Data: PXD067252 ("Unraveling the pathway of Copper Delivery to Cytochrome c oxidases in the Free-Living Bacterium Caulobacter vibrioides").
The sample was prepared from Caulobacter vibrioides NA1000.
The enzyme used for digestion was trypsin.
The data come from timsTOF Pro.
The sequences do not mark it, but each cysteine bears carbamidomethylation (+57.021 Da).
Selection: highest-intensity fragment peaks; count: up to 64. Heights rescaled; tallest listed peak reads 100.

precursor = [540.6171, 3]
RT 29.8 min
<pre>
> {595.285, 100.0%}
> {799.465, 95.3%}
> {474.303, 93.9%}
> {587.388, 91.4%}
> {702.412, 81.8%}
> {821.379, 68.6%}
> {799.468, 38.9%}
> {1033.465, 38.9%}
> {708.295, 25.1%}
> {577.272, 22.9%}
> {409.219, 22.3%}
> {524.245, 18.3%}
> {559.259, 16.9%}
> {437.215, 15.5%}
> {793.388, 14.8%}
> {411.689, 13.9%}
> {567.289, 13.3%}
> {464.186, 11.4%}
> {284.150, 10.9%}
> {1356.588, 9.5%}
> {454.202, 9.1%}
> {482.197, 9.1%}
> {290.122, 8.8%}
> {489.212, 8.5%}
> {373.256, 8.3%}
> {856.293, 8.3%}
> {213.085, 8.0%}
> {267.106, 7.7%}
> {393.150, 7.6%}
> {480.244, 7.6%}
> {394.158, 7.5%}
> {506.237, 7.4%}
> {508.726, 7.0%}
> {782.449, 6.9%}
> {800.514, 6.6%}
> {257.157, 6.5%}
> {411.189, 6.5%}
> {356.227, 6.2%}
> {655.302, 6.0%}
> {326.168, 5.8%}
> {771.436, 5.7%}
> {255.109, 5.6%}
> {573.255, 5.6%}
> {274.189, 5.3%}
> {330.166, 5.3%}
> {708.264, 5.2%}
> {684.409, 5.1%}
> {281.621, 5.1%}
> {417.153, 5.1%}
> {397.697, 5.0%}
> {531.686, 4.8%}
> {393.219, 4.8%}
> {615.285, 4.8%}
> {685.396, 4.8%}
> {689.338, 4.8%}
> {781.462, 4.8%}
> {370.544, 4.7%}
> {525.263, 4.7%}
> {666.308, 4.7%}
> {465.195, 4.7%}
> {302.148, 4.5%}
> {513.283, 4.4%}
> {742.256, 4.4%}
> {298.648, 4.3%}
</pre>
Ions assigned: 274.19 y2 | 373.26 y3 | 474.30 y4 | 587.39 y5 | 702.41 y6 | 799.47 y7 | 513.28 y9++ | 437.22 b4 | 524.25 b5 | 595.29 b6 | 821.38 b8 | 411.19 b8++ | 1033.47 b10 | 257.16 y2-NH3 | 356.23 y3-NH3 | 684.41 y6-H2O | 685.40 y6-NH3 | 781.46 y7-H2O | 782.45 y7-NH3 | 506.24 b5-H2O | 577.27 b6-H2O | 409.22 a4 | 567.29 a6 | 793.39 a8 | 213.09 int. PD | 267.11 int. EH | 330.17 int. DLT
Possible identities: {"IGEHSAPEPDLTVVR": "99%"}
Mods: none
Calculated mass: 1618.8315 Da
Precursor error: -1.2 ppm
Intensity explained: 66%
Protein match: PD-(D/E)xK nuclease protein (CCNA_03008, A0A0H3CAI3)
Protein positions: 90-104
Measured neutral mass: 1618.829 Da
Order not shown by the fragments: I1-H4, P7-E8, V14-R15